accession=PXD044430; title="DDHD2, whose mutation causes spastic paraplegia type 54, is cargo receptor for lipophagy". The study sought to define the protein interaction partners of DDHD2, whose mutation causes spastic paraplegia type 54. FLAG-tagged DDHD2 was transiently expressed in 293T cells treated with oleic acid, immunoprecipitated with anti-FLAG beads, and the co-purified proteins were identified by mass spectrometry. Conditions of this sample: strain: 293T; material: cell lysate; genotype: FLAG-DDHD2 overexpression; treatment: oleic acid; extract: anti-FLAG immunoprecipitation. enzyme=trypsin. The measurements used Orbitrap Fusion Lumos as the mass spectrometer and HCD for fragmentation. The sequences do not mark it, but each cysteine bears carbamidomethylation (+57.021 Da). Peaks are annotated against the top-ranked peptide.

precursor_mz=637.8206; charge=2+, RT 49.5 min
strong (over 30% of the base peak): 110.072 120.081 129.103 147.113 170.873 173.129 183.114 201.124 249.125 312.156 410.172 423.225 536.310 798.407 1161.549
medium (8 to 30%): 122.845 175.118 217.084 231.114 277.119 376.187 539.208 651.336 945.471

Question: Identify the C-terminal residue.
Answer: Lysine, i.e. K.

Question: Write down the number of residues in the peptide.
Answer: Its length is 10 residues.

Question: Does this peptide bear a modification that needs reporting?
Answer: No, none.

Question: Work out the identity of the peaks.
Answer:
| m/z | ion |
|---|---|
| 147.113 | y1 +K |
| 423.225 | y3 +FE |
| 536.310 | y4 +I |
| 651.336 | y5 +D |
| 798.407 | y6 +F |
| 945.471 | y7 +F |
| 1161.549 | y9 +SE |
| 201.124 | b2 +LS |
| 129.103 | y1-H2O |
| 183.114 | b2-H2O |
| 312.156 | b3-H2O |
| 173.129 | a2 |
| 217.084 | int(SE) |
| 249.125 | int(EF-CO) |
| 277.119 | int(EF) |
| 376.187 | int(FDI) |
| 410.172 | int(FFD) |
| 120.081 | Imm-F |

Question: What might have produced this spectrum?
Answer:
  LSEFFDIFEK (high)